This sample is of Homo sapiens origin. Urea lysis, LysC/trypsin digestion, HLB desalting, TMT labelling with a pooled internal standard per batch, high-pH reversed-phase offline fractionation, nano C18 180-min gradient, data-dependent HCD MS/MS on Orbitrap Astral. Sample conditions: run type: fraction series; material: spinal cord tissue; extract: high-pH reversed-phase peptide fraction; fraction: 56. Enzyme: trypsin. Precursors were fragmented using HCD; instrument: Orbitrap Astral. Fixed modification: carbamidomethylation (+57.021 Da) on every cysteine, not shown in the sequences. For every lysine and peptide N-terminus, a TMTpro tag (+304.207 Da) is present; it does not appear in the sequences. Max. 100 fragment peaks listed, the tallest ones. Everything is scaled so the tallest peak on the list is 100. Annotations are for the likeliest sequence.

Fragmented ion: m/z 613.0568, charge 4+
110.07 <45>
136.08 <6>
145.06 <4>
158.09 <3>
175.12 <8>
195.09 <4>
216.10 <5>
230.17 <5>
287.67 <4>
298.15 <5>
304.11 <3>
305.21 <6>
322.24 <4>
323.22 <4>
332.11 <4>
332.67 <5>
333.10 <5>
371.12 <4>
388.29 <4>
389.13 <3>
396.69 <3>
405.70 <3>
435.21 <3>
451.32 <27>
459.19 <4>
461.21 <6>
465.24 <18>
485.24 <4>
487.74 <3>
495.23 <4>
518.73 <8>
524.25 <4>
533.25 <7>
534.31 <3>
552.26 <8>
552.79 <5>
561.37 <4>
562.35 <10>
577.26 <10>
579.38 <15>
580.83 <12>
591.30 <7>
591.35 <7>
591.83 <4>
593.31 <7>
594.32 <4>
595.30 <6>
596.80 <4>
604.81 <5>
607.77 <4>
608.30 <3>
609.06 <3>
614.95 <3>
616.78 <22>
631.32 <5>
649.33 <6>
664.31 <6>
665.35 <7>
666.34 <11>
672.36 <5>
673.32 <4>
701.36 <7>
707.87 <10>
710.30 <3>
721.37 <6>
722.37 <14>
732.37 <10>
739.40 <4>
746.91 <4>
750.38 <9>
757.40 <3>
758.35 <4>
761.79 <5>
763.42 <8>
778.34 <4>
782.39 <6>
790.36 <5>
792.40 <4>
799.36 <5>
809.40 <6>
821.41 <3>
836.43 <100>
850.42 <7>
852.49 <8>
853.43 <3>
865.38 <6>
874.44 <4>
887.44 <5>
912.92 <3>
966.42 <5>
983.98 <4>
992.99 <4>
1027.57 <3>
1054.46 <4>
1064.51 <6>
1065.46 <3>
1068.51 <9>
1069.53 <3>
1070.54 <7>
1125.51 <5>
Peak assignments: 451.32 -> y1, 579.38 -> y2, 852.49 -> y4, 552.79 -> y6++, 850.42 -> y11++, 992.99 -> y14++, 465.24 -> b1, 649.33 -> b3, 750.38 -> b4, 887.44 -> b5, 487.74 -> b6++, 552.26 -> b7++, 616.78 -> b8++, 673.32 -> b9++, 799.36 -> b11++, 533.25 -> b11+++, 561.37 -> y2-H2O, 562.35 -> y2-NH3, 665.35 -> y8-NH3++, 983.98 -> y14-H2O++, 631.32 -> b3-H2O, 435.21 -> b5-H2O++, 607.77 -> b8-H2O++, 664.31 -> b9-H2O++, 790.36 -> b11-H2O++, 110.07 -> imm. H, 305.21 -> whole tag
Leading candidate: CPSTHSEELHDCIQK (confidence 0.99)
Molecular formula: C90[13C]14H167N25[15N]4O34S2
Share of listed intensity explained: 35%
Bonds covered: 11 of 14
Source protein: Glutamate--cysteine ligase regulatory subunit (GCLM, P48507)
Residues: 35-49
Organism: Homo sapiens
Measured neutral mass: 2448.198 Da
Order not shown by the fragments: P2-S3, H10-D11, C12-I13